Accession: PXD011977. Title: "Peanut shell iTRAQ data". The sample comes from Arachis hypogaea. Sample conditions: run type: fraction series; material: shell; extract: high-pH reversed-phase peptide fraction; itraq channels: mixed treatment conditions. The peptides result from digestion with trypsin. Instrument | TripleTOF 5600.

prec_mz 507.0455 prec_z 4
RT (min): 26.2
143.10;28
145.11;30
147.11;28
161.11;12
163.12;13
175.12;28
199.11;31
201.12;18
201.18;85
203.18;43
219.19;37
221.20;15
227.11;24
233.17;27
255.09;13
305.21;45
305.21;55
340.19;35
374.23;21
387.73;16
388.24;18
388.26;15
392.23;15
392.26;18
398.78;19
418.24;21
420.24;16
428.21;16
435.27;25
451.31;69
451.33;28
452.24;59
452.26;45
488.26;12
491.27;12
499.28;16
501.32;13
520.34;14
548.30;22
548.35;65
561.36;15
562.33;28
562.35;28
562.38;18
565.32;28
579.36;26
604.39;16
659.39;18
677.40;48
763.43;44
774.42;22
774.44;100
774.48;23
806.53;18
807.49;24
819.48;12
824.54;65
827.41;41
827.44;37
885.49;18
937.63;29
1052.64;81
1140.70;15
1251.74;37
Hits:
1) (+304.21)-SK(+304.21)LDAQPELFIR	high
Intensity explained: 35% | Bonds covered: 9 of 11 | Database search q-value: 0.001
Matched peaks: 175.12 = y1+, 305.21 = cleaved tag, 387.73 = y6++, 418.24 = y3-NH3+, 428.21 = LDAQ internal, 435.27 = y3+, 548.35 = y4+, 562.35 = b5++, 659.39 = y5-H2O+, 677.40 = y5+, 774.44 = y6+, 806.53 = b2-H2O+, 824.54 = b2+, 885.49 = y7-NH3+, 937.63 = b3+, 1052.64 = b4+, 1251.74 = b6+